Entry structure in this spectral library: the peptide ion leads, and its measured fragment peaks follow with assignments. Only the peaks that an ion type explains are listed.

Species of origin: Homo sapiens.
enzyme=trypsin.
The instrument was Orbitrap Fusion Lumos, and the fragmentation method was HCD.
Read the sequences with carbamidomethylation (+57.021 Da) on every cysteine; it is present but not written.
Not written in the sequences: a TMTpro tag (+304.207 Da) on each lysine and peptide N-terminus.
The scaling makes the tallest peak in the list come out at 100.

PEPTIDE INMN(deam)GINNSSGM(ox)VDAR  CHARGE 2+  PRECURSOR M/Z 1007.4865
158.092 2 y1-NH3
175.119 6 y1
229.129 3 y2-NH3
246.156 59 y2
305.214 7 whole tag
361.183 3 y3
390.304 10 a1
418.299 22 b1
504.346 2 a2
532.342 14 b2
635.388 4 a3
663.382 12 b3
774.373 3 y8-CH4SO
778.409 36 b4
835.431 4 b5
920.520 2 a6
948.515 5 b6
975.487 100 precursor-CH4SO^2
998.478 4 precursor-H2O^2
1002.459 4 y10-CH4SO
1062.557 3 b7
1172.564 62 y12-CH4SO
1176.596 2 b8
1218.550 2 y12-H2O
1236.563 20 y12
1287.591 14 y13-CH4SO
1351.589 5 y13
1418.630 5 y14-CH4SO
1532.673 12 y15-CH4SO
1596.675 4 y15
1704.812 7 b14-CH4SO
1768.810 2 b14
Confidence: confident

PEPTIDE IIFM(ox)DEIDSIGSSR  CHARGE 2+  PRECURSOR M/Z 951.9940
175.119 3 y1
245.124 2 y2-NH3
305.214 7 whole tag
389.177 2 y4-NH3
390.303 9 a1
406.204 3 y4
418.298 26 b1
503.388 3 a2
531.383 12 b2
606.320 33 y6
650.456 9 a3
678.451 5 b3
704.321 1 y7-NH3
721.347 2 y7
761.487 2 b4-CH4SO
825.488 1 b4
834.432 4 y8
876.515 5 b5-CH4SO
919.995 100 precursor-CH4SO^2
940.513 2 b5
942.988 2 precursor-H2O^2
945.466 1 y9-H2O
963.474 14 y9
1005.558 3 b6-CH4SO
1069.557 2 b6
1078.501 4 y10
1118.642 2 b7-CH4SO
1161.536 5 y11-CH4SO
1233.668 6 b8-CH4SO
1297.669 2 b8
1308.606 12 y12-CH4SO
1372.606 3 y12
1421.691 19 y13-CH4SO
1485.689 5 y13
Confidence: confident